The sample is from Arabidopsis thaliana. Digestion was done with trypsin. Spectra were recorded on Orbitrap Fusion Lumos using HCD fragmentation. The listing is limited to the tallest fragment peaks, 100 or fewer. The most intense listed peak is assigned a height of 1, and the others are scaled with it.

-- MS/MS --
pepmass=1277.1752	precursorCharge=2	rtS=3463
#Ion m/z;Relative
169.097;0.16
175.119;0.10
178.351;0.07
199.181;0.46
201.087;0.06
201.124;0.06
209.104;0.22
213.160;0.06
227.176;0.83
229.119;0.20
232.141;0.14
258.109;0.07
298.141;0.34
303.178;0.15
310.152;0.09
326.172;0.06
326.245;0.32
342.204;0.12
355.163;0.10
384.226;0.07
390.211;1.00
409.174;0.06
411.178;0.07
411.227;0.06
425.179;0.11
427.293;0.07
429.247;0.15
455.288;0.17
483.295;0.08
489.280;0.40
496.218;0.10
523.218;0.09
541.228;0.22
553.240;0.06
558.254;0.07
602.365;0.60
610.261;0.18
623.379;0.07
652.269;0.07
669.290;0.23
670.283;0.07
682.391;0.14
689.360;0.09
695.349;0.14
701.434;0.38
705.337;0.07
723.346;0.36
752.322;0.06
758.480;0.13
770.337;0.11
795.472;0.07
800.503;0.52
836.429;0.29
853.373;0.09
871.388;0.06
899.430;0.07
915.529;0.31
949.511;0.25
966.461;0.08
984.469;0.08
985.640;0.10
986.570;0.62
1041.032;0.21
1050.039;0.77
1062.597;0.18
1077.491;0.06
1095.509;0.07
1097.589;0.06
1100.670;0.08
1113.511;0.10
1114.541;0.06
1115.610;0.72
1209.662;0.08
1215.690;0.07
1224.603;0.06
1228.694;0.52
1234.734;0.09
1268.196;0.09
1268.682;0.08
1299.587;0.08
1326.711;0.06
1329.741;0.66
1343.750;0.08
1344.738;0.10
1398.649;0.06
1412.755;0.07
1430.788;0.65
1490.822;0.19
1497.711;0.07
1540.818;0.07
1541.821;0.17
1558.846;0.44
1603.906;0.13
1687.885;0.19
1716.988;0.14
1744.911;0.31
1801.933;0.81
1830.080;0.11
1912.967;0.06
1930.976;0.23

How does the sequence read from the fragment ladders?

The neutral mass calculated from the precursor m/z 1277.1752 and charge 2+ is 2552.336 Da.

We read the y series from the C-terminus, starting from water plus a proton (19.018):
y1 175.119: +156.101 = R
y2 232.141: +57.022 = G
y3 303.178: +71.037 = A
y4 390.211: +87.033 = S
y5 489.280: +99.069 = V
y6 602.365: +113.085 = L/I
y7 701.434: +99.069 = V
y8 800.503: +99.069 = V
y9 915.529: +115.026 = D
y10 986.570: +71.041 = A
y11 1115.610: +129.040 = E
y12 1228.694: +113.084 = L/I
y13 1329.741: +101.047 = T
y14 1430.788: +101.047 = T
y15 1558.846: +128.058 = Q
y16 1687.885: +129.039 = E
y17 1744.911: +57.026 = G
y18 1801.933: +57.022 = G
y19 1930.976: +129.043 = E
Step from the last y ion to MH+: 622.37 = an unassigned stretch

b series (read from the N-terminus; start 1.007, a proton):
b2 227.176: +226.169 = a mass that would fit L/I + L/I
b3 326.245: +99.069 = V
b4 455.288: +129.043 = E
b6 623.379: +168.091 = a gap that may be A + P (this step gives no order)
b 1224.603: +601.224 = an unassigned stretch

These singly charged ions give only part of the sequence: (226.169 Da)VE(168.091 Da)EGGEQTTLEADVVLVSAGR. Read L as L or I.

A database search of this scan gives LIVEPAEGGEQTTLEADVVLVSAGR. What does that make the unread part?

226.169: LI, 226.168 by calculation
168.091: PA, 168.090 by calculation
Peptide mass: 2552.333 Da (calculated).

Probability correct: 0.99
Peak labels: int PA at 169.097, y1 at 175.119, a2 at 199.181, int AE at 201.087, int VE-CO at 201.124, int IV at 213.160, b2 at 227.176, int VE at 229.119, y2 at 232.141, int EQ at 258.109, int EPA at 298.141, y3 at 303.178, int VEP at 326.172, b3 at 326.245, int IVE at 342.204, int PAEG at 355.163, y4 at 390.211, a4 at 427.293, b4 at 455.288, y5 at 489.280, int PAEGGE at 541.228, y6 at 602.365, b6 at 623.379, y7 at 701.434, y8 at 800.503, y9 at 915.529, y10 at 986.570, y21-H2O(2+) at 1041.032, y21(2+) at 1050.039, y11-H2O at 1097.589, y11 at 1115.610, b12 at 1224.603, y12 at 1228.694, y13 at 1329.741, y14 at 1430.788, y15-NH3 at 1541.821, y15 at 1558.846, y16 at 1687.885, y17 at 1744.911, y18 at 1801.933, y19-H2O at 1912.967, y19 at 1930.976